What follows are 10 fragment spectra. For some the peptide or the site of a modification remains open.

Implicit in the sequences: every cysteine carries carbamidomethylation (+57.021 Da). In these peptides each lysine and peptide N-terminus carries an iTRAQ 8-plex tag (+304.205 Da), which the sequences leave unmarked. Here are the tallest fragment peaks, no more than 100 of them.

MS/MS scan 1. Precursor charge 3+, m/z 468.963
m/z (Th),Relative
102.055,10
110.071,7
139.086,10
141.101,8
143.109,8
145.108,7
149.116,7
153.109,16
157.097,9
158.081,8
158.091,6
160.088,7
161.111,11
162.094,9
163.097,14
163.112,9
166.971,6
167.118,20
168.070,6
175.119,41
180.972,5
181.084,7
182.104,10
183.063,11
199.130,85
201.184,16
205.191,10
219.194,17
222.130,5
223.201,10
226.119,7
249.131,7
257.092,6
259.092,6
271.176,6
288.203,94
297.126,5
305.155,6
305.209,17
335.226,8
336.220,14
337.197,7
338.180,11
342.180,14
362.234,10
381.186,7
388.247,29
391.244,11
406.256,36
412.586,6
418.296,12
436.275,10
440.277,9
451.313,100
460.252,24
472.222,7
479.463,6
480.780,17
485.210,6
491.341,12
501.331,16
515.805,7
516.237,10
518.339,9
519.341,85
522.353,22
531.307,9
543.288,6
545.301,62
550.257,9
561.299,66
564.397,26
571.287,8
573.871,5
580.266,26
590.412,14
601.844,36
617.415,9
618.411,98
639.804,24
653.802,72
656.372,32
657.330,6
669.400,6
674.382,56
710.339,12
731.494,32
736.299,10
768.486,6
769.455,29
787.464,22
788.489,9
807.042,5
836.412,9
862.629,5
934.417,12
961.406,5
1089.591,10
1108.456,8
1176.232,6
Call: TLVILTGDLR
Reliability: near certain
Marked peaks:
158.09 y(1)-NH3
175.12 y(1)
271.18 y(2)-NH3
288.20 y(2)
406.26 b(1)
460.25 y(4)
491.34 a(2)
501.33 b(2)-H2O
519.34 b(2)
543.29 y(5)-H2O
561.30 y(5)
590.41 a(3)
618.41 b(3)
656.37 y(6)-H2O
674.38 y(6)
731.49 b(4)
769.46 y(7)-H2O
787.46 y(7)

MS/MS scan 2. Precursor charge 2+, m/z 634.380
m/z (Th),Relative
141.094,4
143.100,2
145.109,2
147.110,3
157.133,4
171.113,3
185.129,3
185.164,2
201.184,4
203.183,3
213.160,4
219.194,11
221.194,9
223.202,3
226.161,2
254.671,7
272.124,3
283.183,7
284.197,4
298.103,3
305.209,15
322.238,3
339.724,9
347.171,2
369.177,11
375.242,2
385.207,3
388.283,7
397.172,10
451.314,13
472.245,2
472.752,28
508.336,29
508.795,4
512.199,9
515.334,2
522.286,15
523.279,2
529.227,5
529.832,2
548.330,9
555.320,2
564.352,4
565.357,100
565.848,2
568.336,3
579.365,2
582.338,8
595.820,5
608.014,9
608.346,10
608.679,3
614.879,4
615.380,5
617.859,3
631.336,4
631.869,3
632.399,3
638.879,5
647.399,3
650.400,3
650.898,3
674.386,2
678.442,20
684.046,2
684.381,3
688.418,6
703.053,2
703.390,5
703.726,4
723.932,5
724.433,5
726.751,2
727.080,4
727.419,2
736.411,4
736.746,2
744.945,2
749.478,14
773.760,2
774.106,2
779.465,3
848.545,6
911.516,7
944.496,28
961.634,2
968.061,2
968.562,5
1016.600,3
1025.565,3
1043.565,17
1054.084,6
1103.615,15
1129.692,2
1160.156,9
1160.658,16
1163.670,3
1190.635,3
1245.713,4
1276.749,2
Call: none found

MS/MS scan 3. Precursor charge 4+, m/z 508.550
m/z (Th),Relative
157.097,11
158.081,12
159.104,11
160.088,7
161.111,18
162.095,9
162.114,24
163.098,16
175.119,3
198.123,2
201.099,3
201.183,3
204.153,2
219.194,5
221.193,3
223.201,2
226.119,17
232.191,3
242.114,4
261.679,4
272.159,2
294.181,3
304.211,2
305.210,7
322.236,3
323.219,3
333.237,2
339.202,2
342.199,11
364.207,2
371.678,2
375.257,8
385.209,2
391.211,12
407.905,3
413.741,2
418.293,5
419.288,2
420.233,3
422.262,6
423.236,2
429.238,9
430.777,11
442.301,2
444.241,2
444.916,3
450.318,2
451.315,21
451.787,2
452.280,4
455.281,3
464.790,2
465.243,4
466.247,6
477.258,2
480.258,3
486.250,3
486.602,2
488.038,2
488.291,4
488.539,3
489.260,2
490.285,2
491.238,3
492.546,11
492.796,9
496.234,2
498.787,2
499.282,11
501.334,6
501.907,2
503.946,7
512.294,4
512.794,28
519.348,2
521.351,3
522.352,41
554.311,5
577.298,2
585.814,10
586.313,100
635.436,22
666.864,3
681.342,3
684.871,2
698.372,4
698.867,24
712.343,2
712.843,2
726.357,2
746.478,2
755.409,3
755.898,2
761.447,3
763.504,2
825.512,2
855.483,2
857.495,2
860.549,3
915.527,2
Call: GDKDM(ox)PQIAK
Reliability: very likely
Marked peaks:
198.12 PQ-CO internal
226.12 PQ internal
261.68 y(2)++
305.21 whole tag
339.20 PQI internal
422.26 y(5)-NH3++
430.78 y(5)++
451.32 y(1)
455.28 b(3)++
477.26 b(2)
492.55 precursor-CH4SO++++
492.80 precursor-CH4SO++++ isotope
512.79 b(4)++
522.35 y(2)
586.31 b(5)++
635.44 y(3)
698.87 b(7)++
755.41 b(8)++
860.55 y(5)

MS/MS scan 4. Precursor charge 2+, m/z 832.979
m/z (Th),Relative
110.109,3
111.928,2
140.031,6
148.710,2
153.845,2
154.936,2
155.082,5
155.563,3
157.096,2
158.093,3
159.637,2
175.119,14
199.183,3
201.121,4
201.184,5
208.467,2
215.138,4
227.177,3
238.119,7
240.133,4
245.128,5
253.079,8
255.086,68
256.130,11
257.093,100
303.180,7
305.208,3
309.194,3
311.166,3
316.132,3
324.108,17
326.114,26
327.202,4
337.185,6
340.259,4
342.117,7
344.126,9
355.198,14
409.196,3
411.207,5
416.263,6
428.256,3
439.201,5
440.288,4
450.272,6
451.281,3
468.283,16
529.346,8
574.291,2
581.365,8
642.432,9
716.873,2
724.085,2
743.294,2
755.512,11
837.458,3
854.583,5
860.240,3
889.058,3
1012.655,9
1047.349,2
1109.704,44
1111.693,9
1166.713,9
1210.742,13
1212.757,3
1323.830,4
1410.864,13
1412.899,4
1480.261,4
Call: unassigned

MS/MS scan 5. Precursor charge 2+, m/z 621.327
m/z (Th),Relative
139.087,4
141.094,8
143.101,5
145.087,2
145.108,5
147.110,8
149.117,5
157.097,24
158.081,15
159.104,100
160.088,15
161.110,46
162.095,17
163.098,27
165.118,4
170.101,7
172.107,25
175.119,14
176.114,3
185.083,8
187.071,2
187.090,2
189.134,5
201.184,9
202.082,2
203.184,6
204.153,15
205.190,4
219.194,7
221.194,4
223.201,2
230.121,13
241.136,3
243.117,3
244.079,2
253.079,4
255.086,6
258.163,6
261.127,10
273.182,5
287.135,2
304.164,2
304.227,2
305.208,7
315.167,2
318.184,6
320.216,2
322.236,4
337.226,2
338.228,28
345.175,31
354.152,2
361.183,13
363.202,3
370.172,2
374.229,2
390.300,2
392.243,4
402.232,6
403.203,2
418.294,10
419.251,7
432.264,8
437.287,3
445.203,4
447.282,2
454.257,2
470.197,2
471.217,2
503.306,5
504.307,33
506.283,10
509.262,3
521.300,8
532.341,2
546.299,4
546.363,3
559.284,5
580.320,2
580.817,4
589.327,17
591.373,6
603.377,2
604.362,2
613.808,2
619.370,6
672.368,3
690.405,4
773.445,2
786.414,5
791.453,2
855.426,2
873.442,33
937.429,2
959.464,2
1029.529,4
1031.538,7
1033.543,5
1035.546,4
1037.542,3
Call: SNIATM(ox)ER
Reliability: very likely
Marked peaks:
175.12 y(1)
287.14 y(2)-NH3
304.16 y(2)
392.24 b(1)
506.28 b(2)
559.28 y(5)-CH4SO
589.33 precursor-CH4SO++
591.37 a(3)
619.37 b(3)
672.37 y(6)-CH4SO
690.41 b(4)
773.45 b(5)-H2O
791.45 b(5)

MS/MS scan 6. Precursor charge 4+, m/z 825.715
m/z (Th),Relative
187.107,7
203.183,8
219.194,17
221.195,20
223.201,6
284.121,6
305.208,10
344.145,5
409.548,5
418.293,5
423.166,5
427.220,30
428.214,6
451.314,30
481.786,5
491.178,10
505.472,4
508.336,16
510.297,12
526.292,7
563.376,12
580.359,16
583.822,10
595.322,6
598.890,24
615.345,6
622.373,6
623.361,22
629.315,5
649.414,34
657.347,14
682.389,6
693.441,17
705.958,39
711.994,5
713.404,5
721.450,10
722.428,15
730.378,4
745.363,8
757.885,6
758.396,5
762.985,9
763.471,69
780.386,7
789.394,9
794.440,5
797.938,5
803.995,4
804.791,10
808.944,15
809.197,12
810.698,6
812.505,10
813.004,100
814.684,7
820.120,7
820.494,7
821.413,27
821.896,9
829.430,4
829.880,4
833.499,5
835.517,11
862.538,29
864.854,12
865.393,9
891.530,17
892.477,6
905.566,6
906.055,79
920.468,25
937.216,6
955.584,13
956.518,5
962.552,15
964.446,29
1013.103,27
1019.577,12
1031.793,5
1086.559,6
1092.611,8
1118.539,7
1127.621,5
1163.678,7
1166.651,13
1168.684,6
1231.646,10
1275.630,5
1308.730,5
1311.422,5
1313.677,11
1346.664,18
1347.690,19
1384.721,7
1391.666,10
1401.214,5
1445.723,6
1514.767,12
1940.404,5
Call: LAM(ox)LAAAGFM(ox)AQELVNGKGILENLQG
Reliability: likely
Marked peaks:
305.21 whole tag
418.29 b(1)
820.49 b(5)
891.53 b(6)
955.58 b(8)-CH4SO
962.55 b(7)
1019.58 b(8)
1166.65 b(9)
1231.65 y(21)-H2O++
1313.68 b(10)
1384.72 b(11)

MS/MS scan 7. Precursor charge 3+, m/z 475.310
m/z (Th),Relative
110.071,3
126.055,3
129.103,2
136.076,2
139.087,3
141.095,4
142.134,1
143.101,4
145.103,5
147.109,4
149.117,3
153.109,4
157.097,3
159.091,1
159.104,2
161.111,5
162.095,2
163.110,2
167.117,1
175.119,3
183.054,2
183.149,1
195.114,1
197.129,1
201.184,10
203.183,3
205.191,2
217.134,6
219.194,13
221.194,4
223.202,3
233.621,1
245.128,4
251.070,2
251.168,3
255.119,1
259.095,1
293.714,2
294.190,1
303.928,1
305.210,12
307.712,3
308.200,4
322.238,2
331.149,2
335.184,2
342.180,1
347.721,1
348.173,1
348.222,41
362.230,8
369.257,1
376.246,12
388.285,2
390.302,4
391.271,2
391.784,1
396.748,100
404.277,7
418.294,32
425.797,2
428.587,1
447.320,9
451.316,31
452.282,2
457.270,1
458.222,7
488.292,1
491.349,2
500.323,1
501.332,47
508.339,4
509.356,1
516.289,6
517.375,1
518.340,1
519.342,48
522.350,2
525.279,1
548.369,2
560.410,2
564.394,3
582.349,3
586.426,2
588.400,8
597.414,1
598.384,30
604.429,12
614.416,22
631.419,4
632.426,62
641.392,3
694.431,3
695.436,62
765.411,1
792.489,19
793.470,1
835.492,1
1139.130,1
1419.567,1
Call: LTLPPFK
Reliability: very likely
Marked peaks:
167.12 PP-CO internal
195.11 PP internal
217.13 PF-CO internal
245.13 PF internal
305.21 whole tag
342.18 PPF internal
348.22 y(3)++
390.30 a(1)
396.75 y(4)++
418.29 b(1)
451.32 y(1)
491.35 a(2)
501.33 b(2)-H2O
519.34 b(2)
598.38 y(2)
604.43 a(3)
614.42 b(3)-H2O
632.43 b(3)
695.44 y(3)
792.49 y(4)

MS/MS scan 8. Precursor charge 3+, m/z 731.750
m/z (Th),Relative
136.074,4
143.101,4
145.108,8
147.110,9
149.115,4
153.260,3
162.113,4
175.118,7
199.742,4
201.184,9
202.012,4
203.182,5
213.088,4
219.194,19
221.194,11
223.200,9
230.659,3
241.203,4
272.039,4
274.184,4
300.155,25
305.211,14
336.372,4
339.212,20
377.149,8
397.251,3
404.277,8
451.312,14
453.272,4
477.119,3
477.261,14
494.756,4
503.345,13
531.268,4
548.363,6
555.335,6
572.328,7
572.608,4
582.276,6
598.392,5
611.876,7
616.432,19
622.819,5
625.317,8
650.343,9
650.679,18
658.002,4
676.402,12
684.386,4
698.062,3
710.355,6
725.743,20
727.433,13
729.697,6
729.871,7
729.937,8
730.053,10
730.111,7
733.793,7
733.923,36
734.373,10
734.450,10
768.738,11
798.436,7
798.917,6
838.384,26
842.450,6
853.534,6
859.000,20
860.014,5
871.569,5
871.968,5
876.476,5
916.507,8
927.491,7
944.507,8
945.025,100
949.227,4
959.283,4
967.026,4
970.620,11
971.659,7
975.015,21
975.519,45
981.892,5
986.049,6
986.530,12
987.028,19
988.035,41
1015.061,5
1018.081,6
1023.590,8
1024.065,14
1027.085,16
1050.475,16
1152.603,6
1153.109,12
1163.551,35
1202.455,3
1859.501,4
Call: GDISKLEDEFK
Reliability: very likely
Marked peaks:
305.21 whole tag
451.31 y(1)
477.26 b(2)
555.34 b(5)++
572.33 b(3)-H2O
598.39 y(2)
611.88 b(6)++
676.40 b(7)++
725.74 precursor-H2O+++
727.43 y(3)
733.92 b(8)++
798.44 b(9)++
842.45 y(4)
859.00 y(9)++
871.97 b(10)++
916.51 y(10)++

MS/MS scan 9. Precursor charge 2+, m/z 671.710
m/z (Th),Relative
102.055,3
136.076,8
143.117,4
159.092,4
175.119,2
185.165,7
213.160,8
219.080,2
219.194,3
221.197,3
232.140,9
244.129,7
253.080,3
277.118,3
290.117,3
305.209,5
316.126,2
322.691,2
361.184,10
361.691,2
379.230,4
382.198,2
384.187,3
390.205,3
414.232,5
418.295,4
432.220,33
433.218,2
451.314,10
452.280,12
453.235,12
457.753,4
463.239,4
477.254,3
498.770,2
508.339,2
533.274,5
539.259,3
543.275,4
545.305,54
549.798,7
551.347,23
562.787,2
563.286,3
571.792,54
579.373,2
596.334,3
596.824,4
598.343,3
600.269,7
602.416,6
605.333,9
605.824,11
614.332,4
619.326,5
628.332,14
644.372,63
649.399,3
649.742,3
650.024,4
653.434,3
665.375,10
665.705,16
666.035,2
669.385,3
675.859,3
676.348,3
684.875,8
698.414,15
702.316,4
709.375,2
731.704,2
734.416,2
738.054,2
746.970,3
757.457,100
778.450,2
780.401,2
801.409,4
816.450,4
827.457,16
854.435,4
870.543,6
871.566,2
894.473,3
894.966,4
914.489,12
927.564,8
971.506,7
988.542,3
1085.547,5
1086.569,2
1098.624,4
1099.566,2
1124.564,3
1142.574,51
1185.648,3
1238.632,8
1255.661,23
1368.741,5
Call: none found

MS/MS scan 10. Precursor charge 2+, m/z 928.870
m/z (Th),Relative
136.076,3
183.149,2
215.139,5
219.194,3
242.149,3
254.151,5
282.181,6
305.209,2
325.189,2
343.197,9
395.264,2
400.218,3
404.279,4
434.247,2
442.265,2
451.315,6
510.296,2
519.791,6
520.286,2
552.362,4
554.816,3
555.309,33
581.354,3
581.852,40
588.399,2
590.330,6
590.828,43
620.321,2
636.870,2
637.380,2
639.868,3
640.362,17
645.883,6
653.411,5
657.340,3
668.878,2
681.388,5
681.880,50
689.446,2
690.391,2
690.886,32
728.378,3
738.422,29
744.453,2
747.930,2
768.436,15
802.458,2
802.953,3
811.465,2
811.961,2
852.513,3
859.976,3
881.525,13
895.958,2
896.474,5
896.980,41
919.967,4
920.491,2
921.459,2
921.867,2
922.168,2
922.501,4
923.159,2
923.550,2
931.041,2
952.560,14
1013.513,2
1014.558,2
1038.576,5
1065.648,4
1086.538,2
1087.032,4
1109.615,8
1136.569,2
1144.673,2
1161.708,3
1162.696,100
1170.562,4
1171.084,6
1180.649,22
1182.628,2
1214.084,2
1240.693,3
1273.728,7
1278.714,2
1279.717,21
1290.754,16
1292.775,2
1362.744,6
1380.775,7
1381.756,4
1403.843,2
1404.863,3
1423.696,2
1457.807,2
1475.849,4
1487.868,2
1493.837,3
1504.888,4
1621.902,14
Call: no confident match

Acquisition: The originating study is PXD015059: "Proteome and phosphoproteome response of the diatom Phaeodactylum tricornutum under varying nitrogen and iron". The sample material stems from Phaeodactylum tricornutum. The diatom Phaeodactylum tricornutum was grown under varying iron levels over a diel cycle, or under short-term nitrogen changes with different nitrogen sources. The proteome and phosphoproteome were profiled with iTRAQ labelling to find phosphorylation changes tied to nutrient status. Digestion protease: trypsin. Spectra from LTQ Orbitrap Velos.